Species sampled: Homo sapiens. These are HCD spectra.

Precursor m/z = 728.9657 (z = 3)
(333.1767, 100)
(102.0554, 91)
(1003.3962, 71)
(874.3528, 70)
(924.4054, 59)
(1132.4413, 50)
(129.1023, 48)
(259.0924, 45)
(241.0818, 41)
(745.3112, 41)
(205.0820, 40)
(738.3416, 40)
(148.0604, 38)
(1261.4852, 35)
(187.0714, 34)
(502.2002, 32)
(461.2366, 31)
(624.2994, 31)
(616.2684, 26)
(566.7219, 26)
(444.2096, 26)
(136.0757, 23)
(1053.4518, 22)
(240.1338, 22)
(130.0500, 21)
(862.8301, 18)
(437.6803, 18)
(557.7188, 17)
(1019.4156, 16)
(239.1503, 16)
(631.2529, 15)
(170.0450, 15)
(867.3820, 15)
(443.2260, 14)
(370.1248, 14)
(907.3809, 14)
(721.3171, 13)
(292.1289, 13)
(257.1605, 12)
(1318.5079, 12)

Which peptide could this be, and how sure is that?
1. SQREDEEEEEGENYQKGE, 99%

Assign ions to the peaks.
148.06 y1
205.08 y2
333.18 y3
461.24 y4
624.30 y5
738.34 y6
867.38 y7
924.41 y8
1053.45 y9
616.27 b5
745.31 b6
874.35 b7
437.68 b7++
1003.40 b8
502.20 b8++
1132.44 b9
566.72 b9++
1261.49 b10
1318.51 b11
862.83 b14++
1019.42 b17++
130.05 y1-H2O
187.07 y2-H2O
443.23 y4-H2O
444.21 y4-NH3
721.32 y6-NH3
907.38 y8-NH3
557.72 b9-H2O++
241.08 int(EE-H2O)
257.16 int(QK)
259.09 int(EE)
292.13 int(YQ)
102.06 E immonium
136.08 Y immonium

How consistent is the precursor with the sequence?
The mass error is +1.2 ppm, as the calculated m/z is 728.9648.

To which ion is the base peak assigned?
m/z 333.1767 represents y3, namely the last 3 residues (KGE), charge 1+.

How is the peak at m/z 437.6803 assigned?
m/z 437.6803 is due to b7++, that is, the first 7 residues (SQREDEE), charge 2+.

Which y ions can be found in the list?
y1, y2, y3, y4, y5, y6, y7, y8 and y9.